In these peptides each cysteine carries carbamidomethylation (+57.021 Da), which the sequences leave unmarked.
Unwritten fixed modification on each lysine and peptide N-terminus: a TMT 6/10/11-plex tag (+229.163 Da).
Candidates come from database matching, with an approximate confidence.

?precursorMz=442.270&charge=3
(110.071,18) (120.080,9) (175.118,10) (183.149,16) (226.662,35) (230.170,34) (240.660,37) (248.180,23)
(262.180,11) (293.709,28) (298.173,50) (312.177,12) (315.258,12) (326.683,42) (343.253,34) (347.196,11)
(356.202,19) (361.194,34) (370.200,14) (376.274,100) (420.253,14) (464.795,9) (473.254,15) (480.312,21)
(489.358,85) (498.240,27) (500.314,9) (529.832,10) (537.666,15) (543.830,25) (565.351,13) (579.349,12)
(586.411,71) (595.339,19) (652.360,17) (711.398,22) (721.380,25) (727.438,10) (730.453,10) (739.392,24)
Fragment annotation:
m/z 376.27: y1+
m/z 489.36: y2+
m/z 586.41: y3+
m/z 298.17: b3++
m/z 326.68: b4++
m/z 240.66: b2++
m/z 361.19: b5-H2O++
m/z 230.17: intact tag
m/z 343.25: b1+
m/z 293.71: y3++
m/z 721.38: b5-H2O+
m/z 739.39: b5+
m/z 711.40: a5+
m/z 480.31: b2+
m/z 595.34: b3+
m/z 110.07: H immonium
m/z 652.36: b4+
m/z 370.20: b5++
m/z 315.26: a1+
Shortlist:
1. LHDGSPLK (confidence 0.99)
Modified residues: only the fixed ones
Formula: C54[13C]8H103N13[15N]2O16
Theoretical neutral mass: 1323.7916 Da
Bond coverage: 7 of 7
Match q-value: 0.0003
From protein: MYND-type domain-containing protein (CTHT_0018760, G0S2W8)
Residues: 262-269
Species: Chaetomium thermophilum
Order taken from the database: none

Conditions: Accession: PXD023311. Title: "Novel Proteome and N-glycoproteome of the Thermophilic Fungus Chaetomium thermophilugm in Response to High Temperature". Sample organism: Thermochaetoides thermophila. Digestion of the proteins employed trypsin. Spectra were recorded on Q Exactive Plus using HCD fragmentation.